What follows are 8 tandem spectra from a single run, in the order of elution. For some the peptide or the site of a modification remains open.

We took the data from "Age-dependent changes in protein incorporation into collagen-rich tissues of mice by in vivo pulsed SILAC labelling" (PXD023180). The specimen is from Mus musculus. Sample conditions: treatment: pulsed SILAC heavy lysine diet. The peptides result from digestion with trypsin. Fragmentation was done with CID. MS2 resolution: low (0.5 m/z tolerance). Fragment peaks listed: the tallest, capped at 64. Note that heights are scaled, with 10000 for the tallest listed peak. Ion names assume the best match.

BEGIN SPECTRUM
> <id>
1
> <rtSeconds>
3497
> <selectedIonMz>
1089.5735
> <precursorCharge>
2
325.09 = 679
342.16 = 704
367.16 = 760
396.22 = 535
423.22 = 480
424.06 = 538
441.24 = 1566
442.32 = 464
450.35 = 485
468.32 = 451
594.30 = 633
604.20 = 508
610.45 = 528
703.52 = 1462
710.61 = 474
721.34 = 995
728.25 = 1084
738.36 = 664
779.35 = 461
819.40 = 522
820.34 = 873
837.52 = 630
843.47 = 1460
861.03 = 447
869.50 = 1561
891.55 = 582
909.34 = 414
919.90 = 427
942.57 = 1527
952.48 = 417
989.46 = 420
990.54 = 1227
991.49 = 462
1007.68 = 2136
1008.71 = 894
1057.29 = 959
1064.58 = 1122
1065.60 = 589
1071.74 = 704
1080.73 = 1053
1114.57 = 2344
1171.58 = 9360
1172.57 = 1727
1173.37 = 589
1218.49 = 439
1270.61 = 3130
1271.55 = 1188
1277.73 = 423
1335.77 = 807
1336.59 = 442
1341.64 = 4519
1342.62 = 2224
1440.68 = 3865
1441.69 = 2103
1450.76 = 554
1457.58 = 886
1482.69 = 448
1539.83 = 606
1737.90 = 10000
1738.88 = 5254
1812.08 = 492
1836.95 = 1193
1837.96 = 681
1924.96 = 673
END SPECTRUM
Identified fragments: 1737.90 [y_17] | 1171.58 [y_11] | 1738.88 [y_17 isotope] | 1341.64 [y_13] | 1440.68 [y_14] | 1270.61 [y_12] | 1114.57 [y_10] | 1342.62 [y_13 isotope] | 1007.68 [b_10] | 1441.69 [y_14 isotope] | 1172.57 [y_11 isotope] | 441.24 [b_4] | 869.50 [y_17^2+] | 942.57 [y_8] | 843.47 [y_7] | 990.54 [b_10-NH3] | 1836.95 [y_18] | 1271.55 [y_12 isotope] | 1064.58 [b_11] | 728.25 [y_6] | 1080.73 [p-H2O^2+] | 721.34 [b_7-NH3] | 1008.71 [b_10 isotope] | 820.34 [b_8-NH3] | 1335.77 [b_14] | 367.16 [y_3] | 342.16 [b_3] | 1837.96 [y_18 isotope] | 325.09 [b_3-NH3] | 1924.96 [b_19] | 738.36 [b_7] | 837.52 [b_8] | 1539.83 [y_15] | 1065.60 [b_11 isotope] | 891.55 [b_9-NH3] | 1450.76 [b_15] | 424.06 [b_4-NH3] | 819.40 [b_8-H2O] | 423.22 [b_4-H2O] | 442.32 [b_4 isotope] | 991.49 [b_10-NH3 isotope] | 1336.59 [b_14 isotope] | 989.46 [b_10-H2O]
Peptide candidates: {"QNVVPTVVAVGGDVDM(ox)DVLTK(+6)": "99%"}
Modified residues: oxidation on M16 and a heavy SILAC label on K21 | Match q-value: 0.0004 | Protein match: Collagen alpha-2(VI) chain (Col6a2, Q02788) | Species: Mus musculus | Precursor neutral mass: 2177.132 Da | Residues the ladder does not order: Q1-V3, P5-T6, G12-D13, M16-V18, T20-K21

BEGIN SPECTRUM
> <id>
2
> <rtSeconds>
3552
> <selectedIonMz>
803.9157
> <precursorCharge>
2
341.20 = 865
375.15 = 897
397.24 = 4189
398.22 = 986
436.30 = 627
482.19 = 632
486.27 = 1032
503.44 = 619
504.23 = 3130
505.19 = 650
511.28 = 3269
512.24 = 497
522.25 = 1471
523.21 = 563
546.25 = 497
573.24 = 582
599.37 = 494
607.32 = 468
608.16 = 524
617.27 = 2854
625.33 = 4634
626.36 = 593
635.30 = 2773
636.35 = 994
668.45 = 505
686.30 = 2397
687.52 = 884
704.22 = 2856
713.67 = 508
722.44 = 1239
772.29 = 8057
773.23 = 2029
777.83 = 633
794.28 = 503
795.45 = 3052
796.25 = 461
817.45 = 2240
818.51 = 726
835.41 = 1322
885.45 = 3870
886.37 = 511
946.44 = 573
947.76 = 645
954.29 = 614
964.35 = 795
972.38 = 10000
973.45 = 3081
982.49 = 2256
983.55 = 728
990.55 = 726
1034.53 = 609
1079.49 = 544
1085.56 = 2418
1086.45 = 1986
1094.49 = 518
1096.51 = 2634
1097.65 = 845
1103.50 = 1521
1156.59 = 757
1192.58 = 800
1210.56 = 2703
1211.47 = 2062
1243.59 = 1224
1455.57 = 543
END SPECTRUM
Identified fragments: 972.38 [y_8] | 772.29 [y_6] | 625.33 [y_5] | 397.24 [y_3] | 885.45 [y_7] | 511.28 [y_4] | 504.23 [b_5-H2O] | 973.45 [y_8 isotope] | 704.22 [y_12^2+ or b_7-H2O] | 617.27 [b_6-H2O] | 635.30 [b_6] | 1210.56 [b_11] | 1096.51 [b_10] | 1085.56 [y_9] | 982.49 [b_9] | 817.45 [b_8-H2O] | 1211.47 [b_11 isotope] | 773.23 [y_6 isotope] | 1086.45 [y_9 isotope] | 522.25 [b_5] | 835.41 [b_8] | 722.44 [b_7] | 1243.59 [y_11] | 636.35 [b_6 isotope] | 398.22 [y_3 isotope] | 1097.65 [b_10 isotope] | 1192.58 [b_11-H2O] | 964.35 [b_9-H2O] | 1156.59 [y_10] | 983.55 [b_9 isotope] | 818.51 [b_8-H2O isotope] | 626.36 [y_5 isotope] | 523.21 [b_5 isotope] | 1079.49 [b_10-NH3] | 608.16 [y_5-NH3] | 886.37 [y_7 isotope] | 512.24 [y_4 isotope]
Peptide candidates: {"SLYSAISLFNNPM(ox)K(+6)": "65%", "SLYSAISLFNNP(ox)MK(+6)": "35%"}
Protein match: Asporin (Aspn, Q99MQ4) | Species: Mus musculus | Precursor neutral mass: 1605.817 Da

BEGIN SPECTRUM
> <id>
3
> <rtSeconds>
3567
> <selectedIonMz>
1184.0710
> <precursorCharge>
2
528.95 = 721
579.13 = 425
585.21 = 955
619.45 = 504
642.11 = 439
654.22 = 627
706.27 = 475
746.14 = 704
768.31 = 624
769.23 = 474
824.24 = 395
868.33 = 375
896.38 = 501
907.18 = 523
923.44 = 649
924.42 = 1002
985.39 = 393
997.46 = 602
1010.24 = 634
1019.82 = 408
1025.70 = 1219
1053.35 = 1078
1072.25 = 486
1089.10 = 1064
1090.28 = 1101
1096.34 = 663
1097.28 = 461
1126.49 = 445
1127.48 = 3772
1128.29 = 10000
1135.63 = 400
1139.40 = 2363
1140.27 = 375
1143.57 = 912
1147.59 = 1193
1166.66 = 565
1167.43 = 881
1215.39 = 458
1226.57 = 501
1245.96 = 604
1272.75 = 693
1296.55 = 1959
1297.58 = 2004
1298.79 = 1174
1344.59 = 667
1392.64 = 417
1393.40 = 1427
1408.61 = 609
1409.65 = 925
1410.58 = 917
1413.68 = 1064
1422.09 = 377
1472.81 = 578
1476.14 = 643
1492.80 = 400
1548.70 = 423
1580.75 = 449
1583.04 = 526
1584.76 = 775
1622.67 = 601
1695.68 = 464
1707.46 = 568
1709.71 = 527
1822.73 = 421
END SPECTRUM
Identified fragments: 1297.58 [y_12 isotope] | 1296.55 [y_12] | 1025.70 [y_9] | 1053.35 [b_9-H2O] | 1409.65 [y_13] | 1410.58 [y_13 isotope] | 1096.34 [y_10] | 654.22 [y_6] | 1709.71 [y_16] | 896.38 [y_8] | 1695.68 [b_15-H2O] | 1097.28 [y_10 isotope] | 1822.73 [y_17] | 1392.64 [y_13-NH3]
Peptide candidates: {"QC(cam)QQLQTAIAEAEQNGEMALK(+6)": "90%"}
Modified residues: carbamidomethylation on C2 and a heavy SILAC label on K21 | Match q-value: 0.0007 | Protein match: Keratin, type II cytoskeletal 79 (Krt79, Q8VED5) | Species: Mus musculus | Precursor neutral mass: 2366.127 Da | Residues the ladder does not order: Q1-Q4, Q6-A8, A10-E11, Q14-N15, G16-K21

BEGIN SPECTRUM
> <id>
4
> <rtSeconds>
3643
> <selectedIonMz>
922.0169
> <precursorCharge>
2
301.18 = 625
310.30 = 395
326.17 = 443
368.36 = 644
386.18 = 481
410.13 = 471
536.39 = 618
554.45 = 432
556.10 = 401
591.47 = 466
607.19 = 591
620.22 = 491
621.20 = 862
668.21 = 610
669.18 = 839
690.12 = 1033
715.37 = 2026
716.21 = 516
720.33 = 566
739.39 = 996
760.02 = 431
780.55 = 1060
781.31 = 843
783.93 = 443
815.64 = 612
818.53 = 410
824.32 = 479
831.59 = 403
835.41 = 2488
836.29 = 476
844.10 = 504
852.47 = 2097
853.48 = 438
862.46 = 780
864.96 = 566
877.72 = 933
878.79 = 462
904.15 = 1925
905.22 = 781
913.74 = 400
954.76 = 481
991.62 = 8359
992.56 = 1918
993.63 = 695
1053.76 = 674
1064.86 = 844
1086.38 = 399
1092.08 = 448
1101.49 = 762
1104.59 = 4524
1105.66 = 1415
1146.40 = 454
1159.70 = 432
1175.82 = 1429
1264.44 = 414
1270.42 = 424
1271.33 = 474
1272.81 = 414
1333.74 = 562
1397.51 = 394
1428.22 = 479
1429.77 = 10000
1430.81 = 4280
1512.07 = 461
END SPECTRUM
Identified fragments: 1429.77 [y_13] | 991.62 [y_9] | 1104.59 [y_10] | 1430.81 [y_13 isotope] | 835.41 [b_8-NH3] | 852.47 [b_8] | 715.37 [y_13^2+] | 992.56 [y_9 isotope] | 1175.82 [b_11] | 1105.66 [y_10 isotope] | 739.39 [b_7] | 301.18 [b_3] | 815.64 [y_15^2+] | 668.21 [y_6] | 386.18 [a_4] | 836.29 [b_8-NH3 isotope] | 853.48 [b_8 isotope] | 1272.81 [b_12-NH3]
Peptide candidates: {"VNSLPEVLPILNSNEAK(+6)": "99%"}
Modified residues: a heavy SILAC label on K17 | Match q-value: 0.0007 | Precursor neutral mass: 1842.019 Da | Residues the ladder does not order: V1-N2, P5-V7, P9-L11, N12-K17

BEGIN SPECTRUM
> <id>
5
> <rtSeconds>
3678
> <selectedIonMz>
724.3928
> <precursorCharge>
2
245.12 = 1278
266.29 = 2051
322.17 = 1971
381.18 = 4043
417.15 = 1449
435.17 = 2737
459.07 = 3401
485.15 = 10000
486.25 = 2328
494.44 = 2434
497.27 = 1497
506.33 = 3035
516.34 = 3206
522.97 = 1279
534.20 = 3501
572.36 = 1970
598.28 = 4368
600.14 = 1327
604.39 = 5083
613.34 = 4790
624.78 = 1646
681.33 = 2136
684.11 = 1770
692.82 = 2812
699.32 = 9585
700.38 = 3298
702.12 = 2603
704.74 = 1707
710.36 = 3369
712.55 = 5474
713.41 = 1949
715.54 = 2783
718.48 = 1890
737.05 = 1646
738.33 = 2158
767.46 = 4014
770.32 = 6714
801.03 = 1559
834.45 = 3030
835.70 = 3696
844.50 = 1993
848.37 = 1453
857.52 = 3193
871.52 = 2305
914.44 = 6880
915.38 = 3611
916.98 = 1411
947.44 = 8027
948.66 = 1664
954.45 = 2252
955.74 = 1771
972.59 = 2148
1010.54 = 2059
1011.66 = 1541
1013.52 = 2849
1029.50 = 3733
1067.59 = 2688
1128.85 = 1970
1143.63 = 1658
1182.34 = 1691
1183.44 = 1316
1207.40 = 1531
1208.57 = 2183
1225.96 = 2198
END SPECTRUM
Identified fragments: 914.44 [y_8] | 381.18 [y_3] | 767.46 [y_7] | 915.38 [y_8 isotope] | 534.20 [b_5] | 710.36 [y_6] | 516.34 [b_5-H2O] | 1013.52 [y_9] | 715.54 [p-H2O^2+] | 435.17 [b_4] | 1067.59 [b_10] | 954.45 [b_9] | 738.33 [b_7] | 681.33 [b_6] | 266.29 [y_2] | 417.15 [b_4-H2O]
Peptide candidates: {"SIYAVFGSEIDLK(+6)": "99%"}
Modified residues: a heavy SILAC label on K13 | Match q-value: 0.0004 | Protein match: Platelet glycoprotein 4 (Cd36, Q08857) | Species: Mus musculus | Precursor neutral mass: 1446.771 Da | Residues the ladder does not order: S1-A4, S8-E9, L12-K13

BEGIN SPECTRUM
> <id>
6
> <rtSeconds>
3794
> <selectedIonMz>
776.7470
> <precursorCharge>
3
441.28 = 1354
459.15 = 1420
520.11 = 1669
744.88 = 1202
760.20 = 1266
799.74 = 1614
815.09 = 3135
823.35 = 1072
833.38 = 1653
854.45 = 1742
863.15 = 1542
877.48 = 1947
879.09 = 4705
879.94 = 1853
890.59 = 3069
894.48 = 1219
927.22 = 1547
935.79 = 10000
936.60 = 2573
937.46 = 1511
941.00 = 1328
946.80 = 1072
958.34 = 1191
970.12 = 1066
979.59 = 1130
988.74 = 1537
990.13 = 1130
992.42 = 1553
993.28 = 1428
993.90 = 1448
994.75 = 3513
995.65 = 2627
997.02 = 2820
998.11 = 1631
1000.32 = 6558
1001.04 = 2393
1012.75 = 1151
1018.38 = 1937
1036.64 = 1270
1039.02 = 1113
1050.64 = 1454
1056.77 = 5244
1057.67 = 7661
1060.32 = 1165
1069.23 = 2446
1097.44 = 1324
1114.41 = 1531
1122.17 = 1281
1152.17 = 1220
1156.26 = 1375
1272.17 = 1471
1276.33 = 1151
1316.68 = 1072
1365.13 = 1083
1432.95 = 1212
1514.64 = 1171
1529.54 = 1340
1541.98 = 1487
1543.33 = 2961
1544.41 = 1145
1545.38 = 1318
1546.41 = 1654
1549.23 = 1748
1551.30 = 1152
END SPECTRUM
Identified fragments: 935.79 [y_15^2+] | 1000.32 [y_16^2+] | 1056.77 [y_17^2+] | 879.09 [y_14^2+] | 815.09 [y_13^2+] | 833.38 [b_14^2+] | 992.42 [b_8] | 1114.41 [y_18^2+] | 459.15 [b_4] | 441.28 [b_4-H2O]
Peptide candidates: {"TDLEIQYETLSEELTYLK(+6)K(+6)": "99%"}
Modified residues: a heavy SILAC label on K18 and a heavy SILAC label on K19 | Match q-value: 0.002 | Protein match: Keratin, type I cytoskeletal 25 (Krt25, Q8VCW2) | Species: Mus musculus | Precursor neutral mass: 2327.219 Da | Residues the ladder does not order: Y7-E8, T9-L14, T15-K19

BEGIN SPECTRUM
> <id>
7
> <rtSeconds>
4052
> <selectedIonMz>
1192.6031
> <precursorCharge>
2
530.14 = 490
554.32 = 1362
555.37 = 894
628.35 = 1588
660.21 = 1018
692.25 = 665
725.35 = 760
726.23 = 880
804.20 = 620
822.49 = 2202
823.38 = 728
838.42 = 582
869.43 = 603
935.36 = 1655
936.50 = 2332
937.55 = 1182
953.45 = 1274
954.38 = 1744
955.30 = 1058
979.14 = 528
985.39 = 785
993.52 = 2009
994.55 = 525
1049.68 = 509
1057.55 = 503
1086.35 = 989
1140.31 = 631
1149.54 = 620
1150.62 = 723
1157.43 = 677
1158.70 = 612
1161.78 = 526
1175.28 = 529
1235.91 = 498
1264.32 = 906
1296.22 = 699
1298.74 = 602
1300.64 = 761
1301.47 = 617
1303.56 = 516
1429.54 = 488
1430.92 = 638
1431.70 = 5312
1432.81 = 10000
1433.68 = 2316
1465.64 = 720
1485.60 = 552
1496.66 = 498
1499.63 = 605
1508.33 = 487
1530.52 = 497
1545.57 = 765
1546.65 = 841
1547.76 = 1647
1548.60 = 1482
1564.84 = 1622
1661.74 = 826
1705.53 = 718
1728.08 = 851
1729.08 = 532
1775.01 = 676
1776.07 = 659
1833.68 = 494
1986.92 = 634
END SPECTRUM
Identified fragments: 1432.81 [b_14-NH3] | 1431.70 [y_12] | 936.50 [b_9-NH3] | 1433.68 [b_14-NH3 isotope] | 822.49 [y_6] | 935.36 [y_7 or b_9-H2O] | 953.45 [b_9] | 937.55 [b_9-NH3 isotope] | 1086.35 [y_19^2+] | 1546.65 [y_13] | 725.35 [b_7] | 823.38 [y_6 isotope] | 1775.01 [y_15] | 1776.07 [y_15 isotope] | 1149.54 [y_9] | 838.42 [b_8] | 1057.55 [y_18^2+]
Peptide candidates: {"VNGEPLDLDPGQTLIYYVDEK(+6)": "90%"}
Modified residues: a heavy SILAC label on K21 | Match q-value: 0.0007 | Precursor neutral mass: 2383.192 Da | Residues the ladder does not order: V1-N2, E4-L6, P10-Q12, T13-I15, Y16-K21

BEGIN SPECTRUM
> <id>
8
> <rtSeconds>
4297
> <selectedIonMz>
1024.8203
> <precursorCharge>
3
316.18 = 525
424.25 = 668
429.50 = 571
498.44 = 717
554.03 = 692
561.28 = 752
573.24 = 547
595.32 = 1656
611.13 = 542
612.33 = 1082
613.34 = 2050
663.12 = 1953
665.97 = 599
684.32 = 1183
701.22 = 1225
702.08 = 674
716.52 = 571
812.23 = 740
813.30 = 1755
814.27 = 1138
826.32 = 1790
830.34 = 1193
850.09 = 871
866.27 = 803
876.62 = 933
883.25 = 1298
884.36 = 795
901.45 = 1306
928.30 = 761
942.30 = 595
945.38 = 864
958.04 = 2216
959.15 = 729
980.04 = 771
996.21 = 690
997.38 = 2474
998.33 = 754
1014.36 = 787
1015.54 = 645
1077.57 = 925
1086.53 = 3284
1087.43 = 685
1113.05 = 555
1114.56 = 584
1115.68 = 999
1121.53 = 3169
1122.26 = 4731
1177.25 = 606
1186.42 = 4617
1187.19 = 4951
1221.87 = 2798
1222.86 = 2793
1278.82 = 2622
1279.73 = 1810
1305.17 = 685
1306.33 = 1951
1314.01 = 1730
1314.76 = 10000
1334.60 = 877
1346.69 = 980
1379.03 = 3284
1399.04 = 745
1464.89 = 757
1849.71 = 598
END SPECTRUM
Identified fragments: 1186.42 [y_19^2+] | 1086.53 [y_17^2+] | 1379.03 [y_23^2+] | 1121.53 [y_18^2+] | 1221.87 [y_20^2+] | 1278.82 [y_21^2+] | 997.38 [b_10-NH3] | 613.34 [b_6-NH3 or b_12-H2O^2+] | 663.12 [y_5] | 826.32 [y_6] | 813.30 [b_8-NH3] | 1314.01 [y_22^2+] | 901.45 [b_9] | 883.25 [b_9-H2O] | 701.22 [b_7] | 830.34 [b_8] | 684.32 [b_7-NH3] | 814.27 [b_8-NH3 isotope] | 612.33 [y_9^2+ or b_6-H2O] | 1115.68 [b_11] | 876.62 [y_22^3+] | 1334.60 [b_23^2+] | 1014.36 [b_10] | 998.33 [b_10-NH3 isotope] | 812.23 [b_8-H2O] | 1305.17 [y_22-H2O^2+] | 702.08 [b_7 isotope] | 1015.54 [b_10 isotope] | 1177.25 [y_19-H2O^2+] | 1114.56 [b_20-H2O^2+] | 316.18 [b_3]
Peptide candidates: {"SDLEANAEALTQETDFLRQLYEEETR at M+1": "90%", "SDLEANAEALTQ(deam)ETDFLRQLYEEETR": "10%"}
Modified residues: none | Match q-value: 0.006 | Protein match: Keratin, type II cuticular 87 (Krt87, Q6IMF0) | Species: Mus musculus | Precursor neutral mass: 3071.439 Da (M+1 peak) | Residues the ladder does not order: S1-L3, Q12-L20, E24-R26